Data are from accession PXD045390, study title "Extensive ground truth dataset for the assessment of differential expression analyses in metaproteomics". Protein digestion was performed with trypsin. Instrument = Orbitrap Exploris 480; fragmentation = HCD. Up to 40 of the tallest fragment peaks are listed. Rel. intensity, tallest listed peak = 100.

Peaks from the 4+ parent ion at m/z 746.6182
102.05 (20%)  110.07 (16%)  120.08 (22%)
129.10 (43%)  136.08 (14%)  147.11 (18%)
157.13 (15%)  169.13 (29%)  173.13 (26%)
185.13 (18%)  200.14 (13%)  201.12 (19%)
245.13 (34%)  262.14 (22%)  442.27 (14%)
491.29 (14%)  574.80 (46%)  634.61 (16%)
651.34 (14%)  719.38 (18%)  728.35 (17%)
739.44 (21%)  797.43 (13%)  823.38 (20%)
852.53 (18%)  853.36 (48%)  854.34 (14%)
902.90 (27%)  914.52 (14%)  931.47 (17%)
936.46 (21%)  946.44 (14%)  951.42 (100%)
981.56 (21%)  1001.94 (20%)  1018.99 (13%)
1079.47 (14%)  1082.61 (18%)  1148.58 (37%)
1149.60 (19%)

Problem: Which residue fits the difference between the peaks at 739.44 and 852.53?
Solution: gap=113.09; residue=leucine or isoleucine (L/I); residue mass=113.08

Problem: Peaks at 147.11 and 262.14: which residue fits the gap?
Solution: Gap: 115.03 | Match: aspartate (D) | Residue mass: 115.03

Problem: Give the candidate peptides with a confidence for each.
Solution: IAKEPISLETPVGDEEDSHLGDFIEDK
Assignment confidence: very strong, 99%

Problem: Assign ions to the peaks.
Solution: 102.05 = imm E; 110.07 = imm H; 120.08 = imm F; 129.10 = y1-H2O; 147.11 = y1; 157.13 = a2; 173.13 = internal IS-CO; 185.13 = b2; 200.14 = internal AK; 201.12 = internal IS; 262.14 = y2; 442.27 = b4; 491.29 = b9++; 634.61 = y17+++; 651.34 = y5; 739.44 = b7; 823.38 = y7; 852.53 = b8; 853.36 = y15++; 902.90 = y16++; 936.46 = y8; 946.44 = b26+++; 951.42 = y17++; 981.56 = b9; 1001.94 = y18++; 1082.61 = b10

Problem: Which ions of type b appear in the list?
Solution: b2, b4, b7, b8, b9, b10 and b26.

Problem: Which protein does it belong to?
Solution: RNA polymerase sigma factor RpoD (rpoD, Q1MDT7, Rhizobium johnstonii), residues 572 to 598; it is shared, with other genes numbering 1.

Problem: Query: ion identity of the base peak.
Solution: For m/z 951.42, the assignment is y17++: the last 17 residues (PVGDEEDSHLGDFIEDK), charge 2+.